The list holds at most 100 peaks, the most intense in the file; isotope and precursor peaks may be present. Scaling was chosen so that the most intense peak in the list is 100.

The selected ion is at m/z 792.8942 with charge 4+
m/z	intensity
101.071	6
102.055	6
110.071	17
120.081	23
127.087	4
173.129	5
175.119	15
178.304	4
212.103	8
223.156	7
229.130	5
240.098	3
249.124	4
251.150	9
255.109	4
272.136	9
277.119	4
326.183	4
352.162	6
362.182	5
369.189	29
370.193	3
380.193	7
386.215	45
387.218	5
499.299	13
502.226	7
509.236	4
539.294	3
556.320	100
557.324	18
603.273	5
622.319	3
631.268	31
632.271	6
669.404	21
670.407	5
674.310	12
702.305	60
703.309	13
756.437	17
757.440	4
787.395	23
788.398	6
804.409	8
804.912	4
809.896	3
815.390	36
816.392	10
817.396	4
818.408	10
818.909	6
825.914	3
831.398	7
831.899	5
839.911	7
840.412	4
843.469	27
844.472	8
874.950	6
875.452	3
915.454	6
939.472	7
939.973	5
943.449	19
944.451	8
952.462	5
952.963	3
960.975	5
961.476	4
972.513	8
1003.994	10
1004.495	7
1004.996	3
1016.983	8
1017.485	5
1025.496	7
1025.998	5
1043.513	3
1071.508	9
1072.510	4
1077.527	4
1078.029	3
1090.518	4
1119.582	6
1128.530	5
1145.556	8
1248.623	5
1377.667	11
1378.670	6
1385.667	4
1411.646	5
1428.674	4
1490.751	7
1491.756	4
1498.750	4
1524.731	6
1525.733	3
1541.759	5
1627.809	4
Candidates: {"DRTEEAIQQGK[Carbamyl]ELHIEEFESSLGLPNR": 0.75, "another sequence or form": 0.25}
Observed mass: 3167.548 Da
Labelled peaks:
101.071	imm Q
102.055	imm E
110.071	imm H
120.081	imm F
175.119	y1
212.103	int PN
223.156	int LH-CO
229.130	int GK[Carbamyl]
249.124	int EF-CO
251.150	int LH
255.109	b2-NH3
272.136	b2
277.119	int EF
362.182	int ELH-H2O
369.189	y3-NH3
370.193	y3-NH3 isotope
380.193	int ELH
386.215	y3
387.218	y3 isotope
499.299	y4
502.226	b4
509.236	int HIEE
539.294	y5-NH3
556.320	y5
557.324	y5 isotope
603.273	a5
631.268	b5
632.271	b5 isotope
669.404	y6
670.407	y6 isotope
674.310	a6
702.305	b6
703.309	b6 isotope
756.437	y7
757.440	y7 isotope
787.395	a7
788.398	a7 isotope
815.390	b7
816.392	b7 isotope
817.396	b7 2nd isotope
831.398	b14-NH3++
831.899	b14-NH3++ isotope
839.911	b14++
840.412	b14++ isotope
843.469	y8
844.472	y8 isotope
915.454	a8
943.449	b8
944.451	b8 isotope
952.462	b16-NH3++
952.963	b16-NH3++ isotope
960.975	b16++
961.476	b16++ isotope
972.513	y9
1016.983	b17-NH3++
1017.485	b17-NH3++ isotope
1025.496	b17++
1025.998	b17++ isotope
1043.513	a9
1071.508	b9
1072.510	b9 isotope
1090.518	b18-NH3++
1119.582	y10
1128.530	b10
1248.623	y11
1377.667	y12
1378.670	y12 isotope
1411.646	b12-NH3
1428.674	b12
1490.751	y13
1491.756	y13 isotope
1524.731	b13-NH3
1525.733	b13-NH3 isotope
1541.759	b13
1627.809	y14

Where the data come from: This one is from Scylla paramamosain. The proteins underwent trypsin digestion. Spectra were acquired by HCD fragmentation; the instrument was Orbitrap Fusion Lumos.